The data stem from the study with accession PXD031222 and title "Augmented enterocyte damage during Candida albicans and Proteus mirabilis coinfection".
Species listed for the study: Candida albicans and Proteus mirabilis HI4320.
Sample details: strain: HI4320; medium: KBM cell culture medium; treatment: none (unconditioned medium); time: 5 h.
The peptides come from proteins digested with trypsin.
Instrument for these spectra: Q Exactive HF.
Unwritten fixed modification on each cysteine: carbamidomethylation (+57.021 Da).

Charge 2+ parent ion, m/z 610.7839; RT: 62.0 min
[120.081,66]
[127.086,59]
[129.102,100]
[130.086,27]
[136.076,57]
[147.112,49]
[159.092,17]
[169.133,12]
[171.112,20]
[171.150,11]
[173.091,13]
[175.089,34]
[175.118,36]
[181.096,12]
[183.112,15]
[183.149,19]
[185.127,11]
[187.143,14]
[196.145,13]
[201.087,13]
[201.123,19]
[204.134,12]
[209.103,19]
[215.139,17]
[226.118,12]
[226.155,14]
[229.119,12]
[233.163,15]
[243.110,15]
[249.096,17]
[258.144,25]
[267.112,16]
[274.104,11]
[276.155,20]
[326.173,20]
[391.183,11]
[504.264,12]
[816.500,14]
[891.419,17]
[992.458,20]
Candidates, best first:
1) MPTSWNLDEK (confidence 99%)
PTMs: none
Molecular formula: C53H81N13O18S
Monoisotopic mass: 1219.5543 Da
Share of listed intensity explained: 33%
Precursor neutral mass: 1219.553 Da
Order not fixed by the main ion series: M1-P2, S4-N6
Annotation: 147.112 = y1; 276.155 = y2; 391.183 = y3; 504.264 = y4; 891.419 = y7; 992.458 = y8; 129.102 = y1-H2O; 130.086 = y1-NH3; 258.144 = y2-H2O; 159.092 = immonium W